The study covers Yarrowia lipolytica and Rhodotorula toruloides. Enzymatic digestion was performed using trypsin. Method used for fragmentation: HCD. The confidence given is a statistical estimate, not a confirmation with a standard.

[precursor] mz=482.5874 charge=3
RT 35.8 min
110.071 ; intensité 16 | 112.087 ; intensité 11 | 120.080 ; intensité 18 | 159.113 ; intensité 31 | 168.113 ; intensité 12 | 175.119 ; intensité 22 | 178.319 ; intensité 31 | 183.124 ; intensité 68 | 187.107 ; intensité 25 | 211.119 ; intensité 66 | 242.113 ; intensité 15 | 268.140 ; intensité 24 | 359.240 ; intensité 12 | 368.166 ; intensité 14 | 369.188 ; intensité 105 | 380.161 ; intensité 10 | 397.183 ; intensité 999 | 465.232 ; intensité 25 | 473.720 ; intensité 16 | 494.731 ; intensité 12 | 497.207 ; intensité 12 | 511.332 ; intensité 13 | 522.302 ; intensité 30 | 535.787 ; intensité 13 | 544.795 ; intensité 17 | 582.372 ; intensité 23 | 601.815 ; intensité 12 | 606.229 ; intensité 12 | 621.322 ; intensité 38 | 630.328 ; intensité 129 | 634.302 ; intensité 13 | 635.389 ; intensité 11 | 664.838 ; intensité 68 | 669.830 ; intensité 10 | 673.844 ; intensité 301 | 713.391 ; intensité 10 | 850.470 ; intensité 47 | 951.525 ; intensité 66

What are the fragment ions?
y1 +R = 175.119, y3 +AL = 359.240, y4 +Y = 522.302, y5 +L = 635.389, y7 +SQ = 850.470, y8 +T = 951.525, y9(2+) +H = 544.795, y11(2+) +GG = 601.815, y12(2+) +G = 630.328, y13(2+) +S = 673.844, b2 +VS = 187.107, y9-H2O(2+) = 535.787, y12-H2O(2+) = 621.322, y13-H2O(2+) = 664.838, b9-H2O(2+) = 397.183, a2 = 159.113, Imm-H = 110.071, Imm-R-NH3 = 112.087

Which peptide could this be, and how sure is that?
VSGGGHTSQLYALR (prob. 99%)

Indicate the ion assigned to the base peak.
The ion b9-H2O(2+) accounts for m/z 397.183: the first 9 residues (VSGGGHTSQ), charge 2+ after loss of water.